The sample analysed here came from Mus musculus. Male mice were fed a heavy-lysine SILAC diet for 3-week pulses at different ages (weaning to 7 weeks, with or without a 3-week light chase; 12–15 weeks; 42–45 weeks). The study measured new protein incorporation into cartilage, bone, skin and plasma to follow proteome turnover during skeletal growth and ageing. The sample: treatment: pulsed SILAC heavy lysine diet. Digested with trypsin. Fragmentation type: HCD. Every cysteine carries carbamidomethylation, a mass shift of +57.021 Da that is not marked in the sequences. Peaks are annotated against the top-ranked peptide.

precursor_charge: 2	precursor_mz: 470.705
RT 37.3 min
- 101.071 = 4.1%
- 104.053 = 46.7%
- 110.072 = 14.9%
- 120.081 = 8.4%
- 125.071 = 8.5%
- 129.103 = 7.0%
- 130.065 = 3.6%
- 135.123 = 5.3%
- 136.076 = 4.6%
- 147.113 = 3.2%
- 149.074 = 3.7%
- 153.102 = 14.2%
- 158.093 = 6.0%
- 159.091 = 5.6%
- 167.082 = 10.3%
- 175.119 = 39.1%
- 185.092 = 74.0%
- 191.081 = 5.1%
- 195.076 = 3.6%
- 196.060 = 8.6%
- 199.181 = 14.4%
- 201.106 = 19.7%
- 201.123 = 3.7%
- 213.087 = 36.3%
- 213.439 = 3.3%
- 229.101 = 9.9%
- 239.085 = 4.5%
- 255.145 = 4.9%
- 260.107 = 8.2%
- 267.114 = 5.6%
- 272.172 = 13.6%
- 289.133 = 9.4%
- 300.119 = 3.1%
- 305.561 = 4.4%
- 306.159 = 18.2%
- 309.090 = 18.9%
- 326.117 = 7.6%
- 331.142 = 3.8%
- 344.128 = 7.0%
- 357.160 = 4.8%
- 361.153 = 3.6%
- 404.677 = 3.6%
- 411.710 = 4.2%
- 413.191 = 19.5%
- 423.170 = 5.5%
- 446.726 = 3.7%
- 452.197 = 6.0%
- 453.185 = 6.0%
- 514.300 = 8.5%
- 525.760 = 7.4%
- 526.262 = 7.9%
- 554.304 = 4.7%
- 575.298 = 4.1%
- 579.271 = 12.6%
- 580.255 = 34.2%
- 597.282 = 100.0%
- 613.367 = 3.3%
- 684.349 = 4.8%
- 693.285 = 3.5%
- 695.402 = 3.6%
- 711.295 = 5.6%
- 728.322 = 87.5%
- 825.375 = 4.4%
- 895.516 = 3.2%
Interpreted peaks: 175.119 = y1 +R, 306.159 = y2 +M, 597.282 = y4 +QY, 728.322 = y5 +M, 825.375 = y6 +P, 413.191 = y6 2+, 213.087 = b2 +DP, 344.128 = b3 +M, 158.093 = y1-NH3, 289.133 = y2-NH3, 452.197 = y3-NH3, 579.271 = y4-H2O, 580.255 = y4-NH3, 711.295 = y5-NH3, 404.677 = y6-NH3 2+, 195.076 = b2-H2O, 326.117 = b3-H2O, 185.092 = a2, 201.106 = int PM-CO, 229.101 = int PM, 260.107 = int MQ, 357.160 = int PMQ, 423.170 = int MQY, 101.071 = immonium Q, 104.053 = immonium M, 136.076 = immonium Y
ID: DPMQYMR
Confidence in the match: 0.98
Modified residues: none | Matched intensity: 70% | Source protein: Collagen alpha-1(II) chain (Col2a1, P28481) | Taxon: Mus musculus | Cleavage: one end was not made by the enzyme